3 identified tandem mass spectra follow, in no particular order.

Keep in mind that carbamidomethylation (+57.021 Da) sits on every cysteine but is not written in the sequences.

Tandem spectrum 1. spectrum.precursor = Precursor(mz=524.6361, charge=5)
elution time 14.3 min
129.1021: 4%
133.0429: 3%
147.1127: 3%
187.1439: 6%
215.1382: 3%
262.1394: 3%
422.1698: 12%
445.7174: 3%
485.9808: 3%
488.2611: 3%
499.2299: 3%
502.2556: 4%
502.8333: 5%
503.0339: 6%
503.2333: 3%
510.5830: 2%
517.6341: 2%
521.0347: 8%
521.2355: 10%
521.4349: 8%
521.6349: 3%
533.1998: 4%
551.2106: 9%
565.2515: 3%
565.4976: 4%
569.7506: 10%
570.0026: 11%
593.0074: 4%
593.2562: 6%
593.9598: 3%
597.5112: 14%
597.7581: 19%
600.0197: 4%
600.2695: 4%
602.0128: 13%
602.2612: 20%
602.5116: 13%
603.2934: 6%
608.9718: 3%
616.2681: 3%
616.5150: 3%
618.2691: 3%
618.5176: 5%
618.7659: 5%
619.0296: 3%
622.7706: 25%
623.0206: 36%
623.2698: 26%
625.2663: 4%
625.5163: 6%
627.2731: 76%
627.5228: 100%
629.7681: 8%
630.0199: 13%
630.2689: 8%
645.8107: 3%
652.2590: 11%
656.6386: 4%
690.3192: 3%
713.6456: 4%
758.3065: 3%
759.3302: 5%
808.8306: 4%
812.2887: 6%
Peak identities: 422.17 y3, 652.26 y5, 521.24 precursor-NH3^5, 551.21 y4, 521.43 precursor-NH3^5+i, 521.03 precursor-H2O^5, 603.29 b15^3, 187.14 a2, 812.29 y6, 759.33 y18^3, 656.64 b16^3, 129.10 y1-H2O, 533.20 y4-H2O, 808.83 y13^2, 713.65 y17^3, 502.26 b8^2, 147.11 y1, 133.04 Imm-C(cam), 758.31 y12^2, 521.63 precursor-NH3^5+2i, 215.14 b2, 262.14 y2, 690.32 b17^3, 645.81 b11^2
Ranked matches:
* LTEHQRTHTGEKPYECTECDK: 99%
Formula: C107H167N33O40S2; Calculated monoisotopic mass: 2618.1489 Da; Precursor mass error: -1.8 ppm; Order not fixed by the main ion series: L1-T2, Q5-H8, G10-E11, K12-E15

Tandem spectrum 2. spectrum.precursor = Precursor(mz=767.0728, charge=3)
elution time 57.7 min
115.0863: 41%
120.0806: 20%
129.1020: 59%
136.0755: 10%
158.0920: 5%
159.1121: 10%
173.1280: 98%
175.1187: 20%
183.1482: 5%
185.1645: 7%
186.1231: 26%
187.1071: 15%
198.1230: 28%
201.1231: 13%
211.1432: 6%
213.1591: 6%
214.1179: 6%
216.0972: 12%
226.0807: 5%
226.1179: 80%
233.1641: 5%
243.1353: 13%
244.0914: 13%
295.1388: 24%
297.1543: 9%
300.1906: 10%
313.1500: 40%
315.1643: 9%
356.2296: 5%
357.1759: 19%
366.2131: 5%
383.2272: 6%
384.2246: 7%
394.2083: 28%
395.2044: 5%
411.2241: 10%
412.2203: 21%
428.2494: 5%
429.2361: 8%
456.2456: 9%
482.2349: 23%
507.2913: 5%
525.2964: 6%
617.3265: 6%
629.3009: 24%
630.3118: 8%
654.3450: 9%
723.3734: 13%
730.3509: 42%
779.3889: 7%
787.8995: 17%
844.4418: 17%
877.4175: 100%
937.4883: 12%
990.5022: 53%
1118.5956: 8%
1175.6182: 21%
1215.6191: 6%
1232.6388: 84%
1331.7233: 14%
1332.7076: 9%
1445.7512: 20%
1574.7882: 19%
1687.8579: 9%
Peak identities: 877.42 y7, 173.13 a2, 1232.64 y11, 226.12 PQ internal, 990.50 y8, 730.35 y6, 313.15 PQS internal, 198.12 PQ-CO internal, 186.12 GK internal, 295.14 PQS-H2O internal, 629.30 y5, 482.23 y4, 412.22 PQSV internal, 1175.62 y10, 120.08 Imm-F, 1445.75 y13, 175.12 y1, 357.18 IEN internal, 1574.79 y14, 844.44 y15^2, 787.90 y14^2, 187.11 SV internal, 723.37 y13^2, 243.14 IE internal, 201.12 b2, 244.09 EN internal, 937.49 y17^2, 216.10 QS internal, 159.11 SV-CO internal, 136.08 Imm-Y, 300.19 SVI internal, 315.16 QSV internal, 654.35 PQSVIE internal, 297.15 QSV-H2O internal, 456.25 VIEN internal, 1118.60 y9, 429.24 SVIE internal, 779.39 y14-NH3^2, 185.16 VI-CO internal, 1215.62 y11-NH3, 214.12 NV internal, 213.16 VI internal, 211.14 LP internal, 428.25 QSVI internal, 356.23 GGKI internal, 158.09 y1-NH3, 226.08 EN-H2O internal, 183.15 LP-CO internal
Ranked matches:
* SLPQSVIENVGGKIFTFGSYR: 98%
Formula: C105H163N27O31; Calculated monoisotopic mass: 2298.2008 Da; Precursor mass error: -1.9 ppm; Order not fixed by the main ion series: S1-L2, P3-Q4, S5-V6, N9-V10, G18-Y20

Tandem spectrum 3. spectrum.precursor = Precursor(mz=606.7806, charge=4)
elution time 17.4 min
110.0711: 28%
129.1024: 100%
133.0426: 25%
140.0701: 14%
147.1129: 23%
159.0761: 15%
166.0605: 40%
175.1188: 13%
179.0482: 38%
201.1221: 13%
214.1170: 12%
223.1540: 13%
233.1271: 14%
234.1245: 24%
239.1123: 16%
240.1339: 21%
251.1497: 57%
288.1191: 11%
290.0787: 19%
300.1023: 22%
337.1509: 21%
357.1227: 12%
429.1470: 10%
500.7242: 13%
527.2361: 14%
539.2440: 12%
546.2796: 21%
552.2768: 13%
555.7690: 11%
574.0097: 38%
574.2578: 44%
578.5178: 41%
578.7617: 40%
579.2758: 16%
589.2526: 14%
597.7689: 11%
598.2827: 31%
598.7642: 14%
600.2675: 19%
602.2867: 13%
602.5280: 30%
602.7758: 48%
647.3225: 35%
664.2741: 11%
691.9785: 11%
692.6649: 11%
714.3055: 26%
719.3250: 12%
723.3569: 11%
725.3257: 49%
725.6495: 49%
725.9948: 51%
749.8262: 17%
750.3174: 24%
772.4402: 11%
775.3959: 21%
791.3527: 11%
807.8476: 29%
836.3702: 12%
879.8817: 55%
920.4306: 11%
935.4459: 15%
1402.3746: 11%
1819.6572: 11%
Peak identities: 251.15 b2, 879.88 y14^2, 725.33 y18^3, 602.78 precursor-NH3^4+i, 647.32 y5, 602.53 precursor-NH3^4, 110.07 Imm-H, 714.31 y11^2, 133.04 Imm-C(cam), 546.28 y4, 749.83 y12^2, 579.28 b10^2, 935.45 y7, 175.12 y1, 602.29 precursor-H2O^4, 223.15 a2, 539.24 y8-H2O^2, 664.27 PYACTA internal, 288.12 TGE internal
Ranked matches:
* IHTGEKPYACTACCKTFSHR: 90%
Formula: C102H158N32O31S3; Calculated monoisotopic mass: 2423.0933 Da; Precursor mass error: +0.0 ppm; Order not fixed by the main ion series: I1-H2, T3-K6, P7-Y8, T11-C13, C14-K15, F17-H19

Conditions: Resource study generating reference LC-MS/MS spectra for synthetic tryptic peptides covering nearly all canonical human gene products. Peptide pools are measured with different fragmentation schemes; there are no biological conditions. Fragmentation used: HCD. Sample: chemically synthesised peptides.